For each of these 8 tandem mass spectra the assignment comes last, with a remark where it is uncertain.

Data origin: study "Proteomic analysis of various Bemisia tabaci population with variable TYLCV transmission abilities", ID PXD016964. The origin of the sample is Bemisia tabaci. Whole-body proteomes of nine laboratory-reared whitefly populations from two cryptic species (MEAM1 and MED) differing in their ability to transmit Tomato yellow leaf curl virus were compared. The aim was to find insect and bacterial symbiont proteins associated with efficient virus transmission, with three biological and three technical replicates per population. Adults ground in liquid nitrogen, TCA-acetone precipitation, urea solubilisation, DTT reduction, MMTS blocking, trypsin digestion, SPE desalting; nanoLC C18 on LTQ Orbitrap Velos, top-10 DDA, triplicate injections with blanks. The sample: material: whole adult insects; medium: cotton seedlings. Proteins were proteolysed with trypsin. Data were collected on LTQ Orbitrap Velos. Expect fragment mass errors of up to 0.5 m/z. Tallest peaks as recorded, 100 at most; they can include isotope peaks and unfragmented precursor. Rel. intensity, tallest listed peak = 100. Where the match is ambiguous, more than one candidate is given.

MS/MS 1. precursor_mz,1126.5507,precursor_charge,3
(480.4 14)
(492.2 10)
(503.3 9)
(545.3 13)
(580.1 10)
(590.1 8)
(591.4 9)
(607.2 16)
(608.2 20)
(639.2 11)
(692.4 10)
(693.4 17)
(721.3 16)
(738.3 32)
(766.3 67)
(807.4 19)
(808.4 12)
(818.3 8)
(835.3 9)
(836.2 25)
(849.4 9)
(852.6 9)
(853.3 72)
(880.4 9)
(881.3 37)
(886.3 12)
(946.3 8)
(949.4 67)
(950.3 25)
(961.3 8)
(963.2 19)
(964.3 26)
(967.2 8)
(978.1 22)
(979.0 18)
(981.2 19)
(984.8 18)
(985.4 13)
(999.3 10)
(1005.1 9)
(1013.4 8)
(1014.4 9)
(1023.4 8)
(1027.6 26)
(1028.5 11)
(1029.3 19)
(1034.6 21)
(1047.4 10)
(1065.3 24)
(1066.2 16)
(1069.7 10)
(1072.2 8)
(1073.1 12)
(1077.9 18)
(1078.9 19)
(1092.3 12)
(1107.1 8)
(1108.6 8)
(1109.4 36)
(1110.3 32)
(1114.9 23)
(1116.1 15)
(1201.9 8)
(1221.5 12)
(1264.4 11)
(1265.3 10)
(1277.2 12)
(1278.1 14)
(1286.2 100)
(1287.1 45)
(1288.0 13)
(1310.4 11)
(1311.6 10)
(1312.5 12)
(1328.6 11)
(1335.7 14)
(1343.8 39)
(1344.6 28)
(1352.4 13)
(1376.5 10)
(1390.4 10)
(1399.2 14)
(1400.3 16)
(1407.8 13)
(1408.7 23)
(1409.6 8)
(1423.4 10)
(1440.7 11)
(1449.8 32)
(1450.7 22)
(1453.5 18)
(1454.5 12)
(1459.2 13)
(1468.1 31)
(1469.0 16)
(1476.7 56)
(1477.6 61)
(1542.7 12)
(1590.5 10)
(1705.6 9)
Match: AIIKHEN[+0.9840]GSTEEIHLNHTMNEQQIEWFK - 0.95
Modifications: deamidation on N7
Bond coverage: 10 of 27
Assigned peaks: [(1286.2, "y21++"), (853.3, "y13++"), (1476.7, "y24++"), (1343.8, "y22++"), (1449.8, "b25++"), (978.1, "y15++"), (1034.6, "y16++ or b10-H2O"), (963.2, "b17++"), (807.4, "b7"), (1453.5, "y11"), (480.4, "y3"), (1352.4, "y10"), (1454.5, "y11 isotope"), (808.4, "b7 isotope"), (1221.5, "y9"), (1542.7, "b26++ or b14-H2O"), (1328.6, "b23++"), (692.4, "b6"), (591.4, "b11++ or y4-H2O"), (1013.4, "b18++")]

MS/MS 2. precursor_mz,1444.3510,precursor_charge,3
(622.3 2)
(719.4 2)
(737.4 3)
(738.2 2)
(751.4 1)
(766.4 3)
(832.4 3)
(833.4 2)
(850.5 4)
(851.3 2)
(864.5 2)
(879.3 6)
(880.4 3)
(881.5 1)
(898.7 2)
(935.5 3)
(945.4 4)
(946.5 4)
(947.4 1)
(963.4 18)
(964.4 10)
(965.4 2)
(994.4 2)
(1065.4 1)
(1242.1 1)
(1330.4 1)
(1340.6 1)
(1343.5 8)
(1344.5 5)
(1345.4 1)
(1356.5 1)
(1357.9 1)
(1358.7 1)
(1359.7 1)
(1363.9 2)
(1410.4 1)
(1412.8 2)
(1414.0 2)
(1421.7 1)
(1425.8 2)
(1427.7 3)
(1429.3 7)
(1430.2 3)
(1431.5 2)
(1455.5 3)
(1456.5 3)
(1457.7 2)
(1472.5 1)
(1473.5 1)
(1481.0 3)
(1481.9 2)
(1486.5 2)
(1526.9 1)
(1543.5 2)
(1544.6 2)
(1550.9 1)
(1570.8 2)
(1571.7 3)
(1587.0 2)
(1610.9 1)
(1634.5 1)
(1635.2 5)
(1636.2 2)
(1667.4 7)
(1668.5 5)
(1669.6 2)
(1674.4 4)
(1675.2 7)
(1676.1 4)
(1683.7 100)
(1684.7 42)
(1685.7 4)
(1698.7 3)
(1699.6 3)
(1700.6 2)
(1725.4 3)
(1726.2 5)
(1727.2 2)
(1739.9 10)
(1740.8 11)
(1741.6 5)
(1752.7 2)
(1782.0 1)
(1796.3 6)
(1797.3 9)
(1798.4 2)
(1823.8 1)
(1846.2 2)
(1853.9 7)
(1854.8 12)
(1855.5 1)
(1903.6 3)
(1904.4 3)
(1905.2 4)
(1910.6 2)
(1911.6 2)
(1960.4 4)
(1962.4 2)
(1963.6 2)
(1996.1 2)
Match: HSNALVDILPPEADSSISMLQAN[+0.9840]EKPDVQYADIGGMDMQK as its M+2 isotope - 0.65 or HSNALVDILPPEADSSISMLQ[+0.9840]ANEKPDVQYADIGGMDMQK as its M+2 isotope - 0.20
From protein: 26S proteasome regulatory subunit 6B (BEMITA_LOCUS5676, A0A9P0F281)
Species: Bemisia tabaci
Assigned peaks under the best match: [(1683.7, "y31++"), (963.4, "b9"), (1854.8, "y34++"), (1739.9, "y32++"), (964.4, "b9 isotope"), (1797.3, "y33++"), (879.3, "y8"), (1635.2, "y30++"), (850.5, "b8"), (946.5, "b9-NH3"), (1960.4, "y36++"), (945.4, "b9-H2O"), (737.4, "b7"), (766.4, "y7"), (832.4, "b8-H2O"), (1571.7, "y14 isotope"), (622.3, "b6"), (1570.8, "y14"), (994.4, "y9"), (738.2, "b7 isotope"), (947.4, "b9-NH3 isotope")]

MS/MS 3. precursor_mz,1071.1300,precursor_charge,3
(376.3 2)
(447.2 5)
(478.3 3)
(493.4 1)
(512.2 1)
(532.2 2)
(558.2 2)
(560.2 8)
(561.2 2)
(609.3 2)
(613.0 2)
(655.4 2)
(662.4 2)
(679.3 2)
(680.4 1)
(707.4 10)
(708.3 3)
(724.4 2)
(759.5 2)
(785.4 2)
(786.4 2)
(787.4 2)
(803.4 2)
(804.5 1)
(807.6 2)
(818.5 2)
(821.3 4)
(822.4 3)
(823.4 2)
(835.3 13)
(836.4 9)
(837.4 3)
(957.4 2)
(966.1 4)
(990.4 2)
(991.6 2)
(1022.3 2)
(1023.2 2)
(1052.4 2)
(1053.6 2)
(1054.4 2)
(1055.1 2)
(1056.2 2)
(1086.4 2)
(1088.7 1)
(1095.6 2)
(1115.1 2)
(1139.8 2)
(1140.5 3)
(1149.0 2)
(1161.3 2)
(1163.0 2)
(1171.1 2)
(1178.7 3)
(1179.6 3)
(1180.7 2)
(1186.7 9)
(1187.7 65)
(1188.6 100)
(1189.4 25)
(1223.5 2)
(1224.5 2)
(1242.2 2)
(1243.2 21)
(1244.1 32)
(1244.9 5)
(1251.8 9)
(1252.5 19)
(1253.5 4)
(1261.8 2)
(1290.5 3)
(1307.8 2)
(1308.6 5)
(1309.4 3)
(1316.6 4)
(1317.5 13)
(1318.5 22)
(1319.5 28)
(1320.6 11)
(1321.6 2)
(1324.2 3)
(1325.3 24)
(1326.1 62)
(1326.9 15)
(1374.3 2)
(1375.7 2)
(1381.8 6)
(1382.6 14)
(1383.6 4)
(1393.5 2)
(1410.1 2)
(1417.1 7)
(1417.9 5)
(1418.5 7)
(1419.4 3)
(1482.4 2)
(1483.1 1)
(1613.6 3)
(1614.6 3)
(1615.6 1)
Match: C[+45.9877]PEALFQPSFLGMEAC[+47.9847]GIHETTYNSIMK - 0.85
Modifications: methylthio (MMTS) blocking on C1 and trioxidation on C16
Bond coverage: 9 of 27
From protein: Beta-actin (BEMITA_LOCUS268, A0A7S5HG35)
Species: Bemisia tabaci
Assigned peaks: [(1188.6, "y21++"), (1326.1, "y23++"), (1244.1, "y22-H2O++"), (1319.5, "b12-NH3 or y11-NH3"), (1318.5, "b12-H2O or y11-H2O"), (1317.5, "y23-H2O++"), (835.3, "b7"), (707.4, "b6"), (836.4, "b7 isotope"), (560.2, "b5"), (447.2, "b4"), (708.3, "b6 isotope"), (478.3, "y4"), (1178.7, "b21++"), (1140.5, "y20++"), (1375.7, "y12-H2O"), (957.4, "y8"), (561.2, "b5 isotope"), (1223.5, "y10")]

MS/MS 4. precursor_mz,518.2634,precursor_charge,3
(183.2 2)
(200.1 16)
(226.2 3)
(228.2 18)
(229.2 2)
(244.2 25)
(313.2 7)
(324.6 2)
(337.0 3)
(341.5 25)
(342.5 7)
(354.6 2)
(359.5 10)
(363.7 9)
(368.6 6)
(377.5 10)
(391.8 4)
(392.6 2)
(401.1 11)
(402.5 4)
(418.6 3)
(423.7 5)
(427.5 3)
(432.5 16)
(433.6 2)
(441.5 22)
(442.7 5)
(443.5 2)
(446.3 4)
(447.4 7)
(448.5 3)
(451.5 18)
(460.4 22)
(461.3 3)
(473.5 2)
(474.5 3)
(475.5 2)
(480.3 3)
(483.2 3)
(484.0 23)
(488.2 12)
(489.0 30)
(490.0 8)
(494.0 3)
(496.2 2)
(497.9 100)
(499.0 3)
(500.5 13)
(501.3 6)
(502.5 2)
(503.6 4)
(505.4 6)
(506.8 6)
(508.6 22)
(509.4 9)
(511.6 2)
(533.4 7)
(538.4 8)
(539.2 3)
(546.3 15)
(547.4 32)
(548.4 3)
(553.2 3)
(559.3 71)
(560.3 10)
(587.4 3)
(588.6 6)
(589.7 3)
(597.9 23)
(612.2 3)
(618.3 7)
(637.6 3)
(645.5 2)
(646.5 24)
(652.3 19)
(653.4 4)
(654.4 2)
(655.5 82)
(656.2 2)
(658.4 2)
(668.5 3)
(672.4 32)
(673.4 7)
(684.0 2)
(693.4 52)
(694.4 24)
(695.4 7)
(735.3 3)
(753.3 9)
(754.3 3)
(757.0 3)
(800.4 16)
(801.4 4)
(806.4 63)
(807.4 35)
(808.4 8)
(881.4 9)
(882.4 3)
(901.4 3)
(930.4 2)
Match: GHN[+0.9840]GWVTQIVTDPK - 0.90
Modifications: deamidation on N3
Bond coverage: 8 of 13
From protein: Small ribosomal subunit protein RACK1 (BEMITA_LOCUS9236, A0A9P0AFK3)
Species: Bemisia tabaci
Assigned peaks: [(497.9, "b9++"), (655.5, "b12++"), (559.3, "y5"), (672.4, "y6"), (547.4, "b10++"), (489.0, "b9-H2O++"), (244.2, "y2"), (646.5, "b12-H2O++"), (597.9, "b11++"), (441.5, "b8++"), (460.4, "y4"), (652.3, "b6"), (451.5, "y8++"), (800.4, "y7"), (401.1, "y7++"), (377.5, "b7++"), (560.3, "y5 isotope"), (753.3, "b7"), (881.4, "b8"), (538.4, "b10-H2O++"), (673.4, "y6 isotope"), (653.4, "b6 isotope"), (801.4, "y7 isotope"), (882.4, "b8 isotope"), (461.3, "y4 isotope"), (553.2, "b5"), (754.3, "b7 isotope")]

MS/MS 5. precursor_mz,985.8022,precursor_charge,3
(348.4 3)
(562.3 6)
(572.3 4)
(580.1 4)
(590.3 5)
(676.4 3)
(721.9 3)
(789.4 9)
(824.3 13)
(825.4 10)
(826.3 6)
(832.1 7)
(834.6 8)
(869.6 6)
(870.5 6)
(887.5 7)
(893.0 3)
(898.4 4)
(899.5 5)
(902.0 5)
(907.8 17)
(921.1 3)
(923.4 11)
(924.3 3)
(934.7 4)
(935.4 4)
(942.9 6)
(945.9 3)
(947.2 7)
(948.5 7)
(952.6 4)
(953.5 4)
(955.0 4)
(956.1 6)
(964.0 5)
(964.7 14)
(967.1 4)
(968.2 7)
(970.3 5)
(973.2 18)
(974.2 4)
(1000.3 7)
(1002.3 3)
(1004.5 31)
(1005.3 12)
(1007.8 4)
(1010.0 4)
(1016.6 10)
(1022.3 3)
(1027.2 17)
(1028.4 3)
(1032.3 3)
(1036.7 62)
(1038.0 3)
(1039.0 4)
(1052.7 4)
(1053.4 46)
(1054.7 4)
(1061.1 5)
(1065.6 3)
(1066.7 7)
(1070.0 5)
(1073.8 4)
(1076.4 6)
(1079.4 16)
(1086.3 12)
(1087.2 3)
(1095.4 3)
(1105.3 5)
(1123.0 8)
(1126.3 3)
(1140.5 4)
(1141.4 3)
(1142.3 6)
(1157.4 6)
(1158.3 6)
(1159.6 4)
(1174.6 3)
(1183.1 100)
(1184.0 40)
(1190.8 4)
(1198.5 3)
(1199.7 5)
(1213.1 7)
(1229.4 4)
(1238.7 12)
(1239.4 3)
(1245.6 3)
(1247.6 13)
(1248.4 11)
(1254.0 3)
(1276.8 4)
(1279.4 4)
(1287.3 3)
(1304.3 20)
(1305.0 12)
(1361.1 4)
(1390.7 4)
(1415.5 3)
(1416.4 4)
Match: SFIIEPFIPHKDDEEAYVC[+45.9877]IYSHR as its M+1 isotope - 0.99
Modifications: methylthio (MMTS) blocking on C19
Bond coverage: 10 of 23
From protein: ATP-citrate synthase (BEMITA_LOCUS6533, A0A7S5LK56)
Species: Bemisia tabaci
Assigned peaks: [(1183.1, "y19++"), (1004.5, "y16++"), (1304.3, "y21++"), (907.8, "y22+++"), (824.3, "y6"), (1247.6, "y20++"), (1086.3, "y8"), (1238.7, "y20-H2O++"), (923.4, "y7"), (1016.6, "b17++"), (789.4, "y19+++"), (1157.4, "y9"), (1158.3, "y9 isotope"), (590.3, "b5"), (572.3, "b5-H2O"), (924.3, "y7 isotope"), (1087.2, "y8 isotope"), (1415.5, "y11")]

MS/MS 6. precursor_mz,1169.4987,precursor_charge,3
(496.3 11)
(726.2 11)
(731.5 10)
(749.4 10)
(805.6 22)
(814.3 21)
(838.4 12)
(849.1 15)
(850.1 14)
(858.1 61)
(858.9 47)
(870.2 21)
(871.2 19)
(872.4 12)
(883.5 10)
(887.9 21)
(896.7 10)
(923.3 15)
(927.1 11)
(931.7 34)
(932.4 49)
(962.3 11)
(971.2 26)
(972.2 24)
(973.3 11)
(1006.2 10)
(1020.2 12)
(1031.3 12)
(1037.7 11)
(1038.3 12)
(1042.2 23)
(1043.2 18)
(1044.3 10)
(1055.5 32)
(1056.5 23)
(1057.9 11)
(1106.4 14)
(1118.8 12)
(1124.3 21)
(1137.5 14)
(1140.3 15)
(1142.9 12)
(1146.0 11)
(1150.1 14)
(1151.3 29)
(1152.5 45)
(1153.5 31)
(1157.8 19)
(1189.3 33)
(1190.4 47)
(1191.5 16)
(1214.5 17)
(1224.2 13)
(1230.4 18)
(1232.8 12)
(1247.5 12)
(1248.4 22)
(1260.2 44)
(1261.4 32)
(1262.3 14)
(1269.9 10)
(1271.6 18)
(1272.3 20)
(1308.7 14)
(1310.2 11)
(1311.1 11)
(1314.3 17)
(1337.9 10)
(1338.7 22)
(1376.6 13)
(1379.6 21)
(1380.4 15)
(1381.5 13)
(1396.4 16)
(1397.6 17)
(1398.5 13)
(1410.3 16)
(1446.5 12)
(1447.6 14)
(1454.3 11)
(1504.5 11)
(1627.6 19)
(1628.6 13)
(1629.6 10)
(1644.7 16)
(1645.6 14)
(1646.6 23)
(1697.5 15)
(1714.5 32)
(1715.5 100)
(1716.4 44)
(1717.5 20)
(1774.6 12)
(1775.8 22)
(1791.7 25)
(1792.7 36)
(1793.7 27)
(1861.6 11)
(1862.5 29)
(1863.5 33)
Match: Q[+0.9840]TFPGHESDINAVTFFPNGWAFATGSDDATC[+45.9877]R - 0.30 or QTFPGHESDIN[+0.9840]AVTFFPNGWAFATGSDDATC[+45.9877]R - 0.25 or QTFPGHESDINAVTFFPN[+0.9840]GWAFATGSDDATC[+45.9877]R - 0.10
These differ only in where the modification sits.
Assigned peaks under the best match: [(858.1, "y16++"), (1260.2, "y12"), (1792.7, "b16"), (931.7, "y17++"), (1189.3, "y11"), (1055.5, "y19++"), (1714.5, "y16"), (1793.7, "b16 isotope"), (971.2, "y9"), (1042.2, "y10"), (1338.7, "b25-H2O++"), (1379.6, "b13-H2O"), (870.2, "y8"), (1627.6, "b15-H2O"), (1043.2, "y10 isotope"), (1397.6, "b13"), (1140.3, "y21++"), (1380.4, "b13-H2O isotope"), (1447.6, "y13 isotope"), (1628.6, "b15-H2O isotope"), (1398.5, "b13 isotope"), (1446.5, "y13"), (1861.6, "y17"), (726.2, "y6"), (896.7, "b16++")]

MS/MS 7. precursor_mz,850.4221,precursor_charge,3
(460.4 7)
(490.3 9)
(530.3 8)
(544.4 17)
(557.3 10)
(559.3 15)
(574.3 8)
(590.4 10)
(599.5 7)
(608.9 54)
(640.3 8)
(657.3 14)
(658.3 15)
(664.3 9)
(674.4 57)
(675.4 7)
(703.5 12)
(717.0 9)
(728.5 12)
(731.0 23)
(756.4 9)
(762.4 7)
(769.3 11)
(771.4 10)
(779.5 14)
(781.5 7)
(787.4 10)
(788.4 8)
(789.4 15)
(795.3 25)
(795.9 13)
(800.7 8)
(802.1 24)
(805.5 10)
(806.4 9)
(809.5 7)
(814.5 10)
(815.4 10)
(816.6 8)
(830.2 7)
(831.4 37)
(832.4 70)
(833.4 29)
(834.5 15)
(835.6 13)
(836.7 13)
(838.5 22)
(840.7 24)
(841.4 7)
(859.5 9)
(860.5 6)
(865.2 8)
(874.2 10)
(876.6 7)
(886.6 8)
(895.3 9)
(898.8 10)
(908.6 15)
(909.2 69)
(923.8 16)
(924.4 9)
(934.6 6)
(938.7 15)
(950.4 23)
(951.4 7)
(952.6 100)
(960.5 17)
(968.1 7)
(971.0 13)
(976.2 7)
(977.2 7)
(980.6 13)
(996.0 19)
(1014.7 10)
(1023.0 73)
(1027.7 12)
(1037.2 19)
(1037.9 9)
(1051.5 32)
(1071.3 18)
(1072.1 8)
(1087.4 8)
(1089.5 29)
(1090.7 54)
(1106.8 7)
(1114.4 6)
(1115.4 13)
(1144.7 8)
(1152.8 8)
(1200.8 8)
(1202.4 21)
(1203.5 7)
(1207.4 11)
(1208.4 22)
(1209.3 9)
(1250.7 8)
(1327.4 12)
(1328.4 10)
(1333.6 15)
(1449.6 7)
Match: TREGN[+0.9840]DLYHEMIETGVISLKDK - 0.95
Modifications: deamidation on N5
Bond coverage: 14 of 21
From protein: ATP synthase subunit beta (BEMITA_LOCUS2140, A0A9P0A2J4)
Species: Bemisia tabaci
Assigned peaks: [(674.4, "b11++"), (608.9, "b10++"), (1089.5, "y10"), (795.3, "b13++"), (950.4, "b8"), (731.0, "b12++"), (996.0, "y17++"), (544.4, "b9++"), (960.5, "y9"), (923.8, "b16++"), (938.7, "y16++"), (559.3, "b5"), (1333.6, "y12"), (980.6, "b17++"), (703.5, "y6"), (769.3, "b7-H2O"), (787.4, "b7"), (590.4, "y5"), (874.2, "b15++"), (859.5, "y8"), (800.7, "y14++"), (1144.7, "b20++"), (1087.4, "b9"), (841.4, "y8-H2O"), (951.4, "b8 isotope"), (860.5, "y8 isotope")]

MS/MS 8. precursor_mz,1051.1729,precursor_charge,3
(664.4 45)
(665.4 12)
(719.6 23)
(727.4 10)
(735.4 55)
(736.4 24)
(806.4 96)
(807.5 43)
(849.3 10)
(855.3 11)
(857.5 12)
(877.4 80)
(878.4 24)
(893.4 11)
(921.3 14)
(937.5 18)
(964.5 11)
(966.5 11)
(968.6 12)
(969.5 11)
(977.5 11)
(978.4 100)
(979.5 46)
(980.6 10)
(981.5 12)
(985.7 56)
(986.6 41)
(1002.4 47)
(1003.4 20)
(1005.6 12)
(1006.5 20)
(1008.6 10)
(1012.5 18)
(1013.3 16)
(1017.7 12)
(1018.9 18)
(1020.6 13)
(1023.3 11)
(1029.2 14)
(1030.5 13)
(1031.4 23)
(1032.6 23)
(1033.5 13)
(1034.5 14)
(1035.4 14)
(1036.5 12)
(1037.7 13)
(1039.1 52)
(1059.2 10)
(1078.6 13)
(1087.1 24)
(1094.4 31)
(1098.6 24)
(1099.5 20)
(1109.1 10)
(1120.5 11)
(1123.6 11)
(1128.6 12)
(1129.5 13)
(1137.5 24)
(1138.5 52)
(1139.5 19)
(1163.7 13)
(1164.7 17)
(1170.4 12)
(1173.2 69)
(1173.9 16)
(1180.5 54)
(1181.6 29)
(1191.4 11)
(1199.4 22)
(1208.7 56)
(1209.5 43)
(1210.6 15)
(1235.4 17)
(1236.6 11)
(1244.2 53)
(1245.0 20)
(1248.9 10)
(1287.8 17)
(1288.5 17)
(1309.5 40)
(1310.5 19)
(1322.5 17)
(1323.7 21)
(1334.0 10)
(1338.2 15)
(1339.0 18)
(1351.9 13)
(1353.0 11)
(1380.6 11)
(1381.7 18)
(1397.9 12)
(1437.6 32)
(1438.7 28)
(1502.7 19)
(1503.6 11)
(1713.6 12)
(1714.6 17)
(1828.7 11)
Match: DIKEKLC[+45.9877]YVALDFEQEMATAAASTSLEK as its M+1 isotope - 0.99
Modifications: methylthio (MMTS) blocking on C7
Bond coverage: 14 of 27
Assigned peaks: [(978.4, "y10"), (806.4, "y8"), (877.4, "y9"), (1173.2, "b20++"), (1208.7, "b21++"), (985.7, "b16++"), (735.4, "y7"), (1180.5, "y12"), (1244.2, "b22++"), (1138.5, "b9"), (1002.4, "b27+++"), (979.5, "y10 isotope"), (664.4, "y6"), (807.5, "y8 isotope"), (1309.5, "y13"), (1437.6, "y14 or b12"), (1181.6, "y12 isotope"), (878.4, "y9 isotope"), (1137.5, "b19++"), (1087.1, "b18++"), (736.4, "y7 isotope"), (1139.5, "b9 isotope"), (1310.5, "y13 isotope"), (1502.7, "b27++"), (1381.7, "b25++"), (1287.8, "b23++"), (1338.2, "b24++"), (1713.6, "y16 or b14"), (1397.9, "y25++"), (857.5, "y16++ or b14++"), (665.4, "y6 isotope"), (1120.5, "b9-H2O"), (727.4, "b6")]